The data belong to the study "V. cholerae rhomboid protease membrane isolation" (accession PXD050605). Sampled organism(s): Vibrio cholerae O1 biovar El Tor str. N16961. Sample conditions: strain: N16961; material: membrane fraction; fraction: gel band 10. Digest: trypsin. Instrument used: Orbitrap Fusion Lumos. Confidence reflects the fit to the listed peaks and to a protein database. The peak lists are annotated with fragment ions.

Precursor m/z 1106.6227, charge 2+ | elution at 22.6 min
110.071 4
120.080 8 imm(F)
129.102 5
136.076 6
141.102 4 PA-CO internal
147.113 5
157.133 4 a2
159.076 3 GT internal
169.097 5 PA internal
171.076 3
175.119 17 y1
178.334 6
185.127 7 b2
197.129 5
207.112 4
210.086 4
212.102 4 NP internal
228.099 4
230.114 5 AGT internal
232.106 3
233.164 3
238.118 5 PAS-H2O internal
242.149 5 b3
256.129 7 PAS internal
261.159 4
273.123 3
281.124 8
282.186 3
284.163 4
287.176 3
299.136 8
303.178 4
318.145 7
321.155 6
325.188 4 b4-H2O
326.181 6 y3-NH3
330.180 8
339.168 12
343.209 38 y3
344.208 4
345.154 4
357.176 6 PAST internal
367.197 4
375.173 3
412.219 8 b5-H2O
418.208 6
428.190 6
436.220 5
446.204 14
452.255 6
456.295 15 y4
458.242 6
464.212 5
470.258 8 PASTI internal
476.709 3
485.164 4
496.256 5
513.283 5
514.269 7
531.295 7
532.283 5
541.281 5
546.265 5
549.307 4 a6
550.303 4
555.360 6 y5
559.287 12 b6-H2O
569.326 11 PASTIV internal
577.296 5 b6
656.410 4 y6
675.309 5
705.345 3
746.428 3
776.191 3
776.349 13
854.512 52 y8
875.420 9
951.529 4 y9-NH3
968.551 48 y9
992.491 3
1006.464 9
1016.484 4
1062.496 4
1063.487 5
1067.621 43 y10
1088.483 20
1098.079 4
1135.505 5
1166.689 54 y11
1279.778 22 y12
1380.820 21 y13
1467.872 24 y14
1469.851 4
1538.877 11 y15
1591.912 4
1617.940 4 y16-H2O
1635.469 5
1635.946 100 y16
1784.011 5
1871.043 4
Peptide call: IAGTSFPASTIVVNPTTVIPAR (prob. 99%)
Modified residues: none | Formula: C100H166N26O30 | Precursor mass error: +2.0 ppm | Backbone bonds with an ion: 16 of 21 | Protein match: Long-chain fatty acid transport protein (VC_1043, Q9KT62) | Taxon: Vibrio cholerae | Measured neutral mass: 2211.231 Da | Order not shown by the fragments: I1-A2, T4-F6, P15-T16, P20-A21
Apparently also in the isolation window: EYTSMANPASVYC[+57.0215]VEQGGQLEMVTENEQR, charge 3, m/z 1107.49; its peaks: 303.178 y2; 546.265 y4; 675.309 y5; 776.349 y6; 875.420 y7; 1006.464 y8; 1135.505 y9